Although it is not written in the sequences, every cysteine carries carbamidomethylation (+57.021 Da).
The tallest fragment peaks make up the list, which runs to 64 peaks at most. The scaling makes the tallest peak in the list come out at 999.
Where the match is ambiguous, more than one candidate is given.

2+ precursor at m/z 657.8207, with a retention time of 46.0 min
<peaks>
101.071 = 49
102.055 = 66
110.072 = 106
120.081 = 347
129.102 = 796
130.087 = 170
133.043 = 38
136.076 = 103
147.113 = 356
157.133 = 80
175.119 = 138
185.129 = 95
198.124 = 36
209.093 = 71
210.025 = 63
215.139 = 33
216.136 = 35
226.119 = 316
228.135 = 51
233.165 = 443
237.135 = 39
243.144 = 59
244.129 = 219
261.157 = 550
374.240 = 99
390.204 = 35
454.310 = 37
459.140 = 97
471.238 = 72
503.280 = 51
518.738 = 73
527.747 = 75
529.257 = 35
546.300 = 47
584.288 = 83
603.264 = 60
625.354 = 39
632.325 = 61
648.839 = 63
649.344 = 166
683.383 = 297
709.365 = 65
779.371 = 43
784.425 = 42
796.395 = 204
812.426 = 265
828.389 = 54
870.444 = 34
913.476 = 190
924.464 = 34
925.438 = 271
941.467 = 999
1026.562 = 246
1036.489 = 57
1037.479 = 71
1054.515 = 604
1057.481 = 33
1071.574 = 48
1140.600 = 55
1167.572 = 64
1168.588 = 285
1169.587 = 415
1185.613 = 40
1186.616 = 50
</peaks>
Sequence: FLEESYNKER
Confidence in the match: very strong
Chemical formula: C58H87N15O20 | Theoretical neutral mass: 1313.6252 Da | Mass error: +1.3 ppm | Intensity explained: 27% | Cleavages seen: 7 of 9 | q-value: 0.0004 | From protein: Sperm microtubule inner protein 1 C-terminal domain-containing protein (DPMN_016297, A0A9D4S4G6) | Location: 15-24 | Measured neutral mass: 1313.627 Da | Order not fixed by the main ion series: N7-E9
Assignments: y1 = 175.119 | y4 = 546.300 | y5 = 709.365 | y6 = 796.395 | y7 = 925.438 | y8^2+ = 527.747 | y9 = 1167.572 | y9^2+ = 584.288 | b2 = 261.157 | b3 = 390.204 | y6-NH3 = 779.371 | y8-H2O^2+ = 518.738 | a2 = 233.165 | immonium E = 102.055 | immonium F = 120.081 | immonium Y = 136.076

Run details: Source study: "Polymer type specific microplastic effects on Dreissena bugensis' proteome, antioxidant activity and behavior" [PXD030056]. The sample was sourced from Dreissena rostriformis bugensis. Digestive gland lysed in urea/thiourea/CHAPS buffer, sonicated, reduced, alkylated and trypsin-digested in solution; nano-LC on PepMap C18 (50 cm) with 170 min gradient; Q Exactive HF-X data-dependent acquisition, top 15. Recorded for this sample: material: digestive gland. The peptides result from digestion with trypsin. MS/MS acquired on Q Exactive HF-X.